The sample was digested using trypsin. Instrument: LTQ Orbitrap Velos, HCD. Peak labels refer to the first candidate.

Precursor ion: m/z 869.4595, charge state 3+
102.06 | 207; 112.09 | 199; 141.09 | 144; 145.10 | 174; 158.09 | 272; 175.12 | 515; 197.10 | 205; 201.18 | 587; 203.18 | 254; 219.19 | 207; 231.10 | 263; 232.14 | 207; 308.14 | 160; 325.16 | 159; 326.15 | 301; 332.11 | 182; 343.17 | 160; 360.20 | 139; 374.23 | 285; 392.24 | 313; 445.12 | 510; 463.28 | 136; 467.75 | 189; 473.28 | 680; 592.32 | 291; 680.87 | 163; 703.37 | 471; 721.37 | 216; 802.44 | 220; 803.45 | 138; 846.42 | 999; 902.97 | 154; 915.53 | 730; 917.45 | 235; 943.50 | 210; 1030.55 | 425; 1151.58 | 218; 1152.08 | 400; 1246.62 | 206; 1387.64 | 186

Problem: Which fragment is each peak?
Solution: y1 +R (175.12); y2 +G (232.14); y3 +Q (360.20); y4 +L (473.28); y6 +TE (703.37); y7 +V (802.44); y8 +L (915.53); y9 +D (1030.55); y11 +SE (1246.62); y17(2+) (943.50); b1 +[iTRAQ8plex]-S (392.24); b2 +A (463.28); b3 +E (592.32); b4 +E (721.37); b6(2+) +GR (467.75); b10(2+) (680.87); b13(2+) +SED (846.42); b14(2+) +L (902.97); y1-NH3 (158.09); y3-NH3 (343.17); b6-NH3 (917.45); int TE (231.10); int SED (332.11); Imm-E (102.06); Imm-R-NH3 (112.09); y7+i (803.45)

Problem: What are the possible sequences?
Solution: [iTRAQ8plex]-SAEEGRLLAESEDLVTELQGR (very strong)

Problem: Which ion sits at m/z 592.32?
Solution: The m/z 592.32 peak is b3, meaning the first 3 residues (SAE), charge 1+.

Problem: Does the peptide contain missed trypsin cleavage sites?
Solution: Missed cleavages: 1; C-terminal to R6.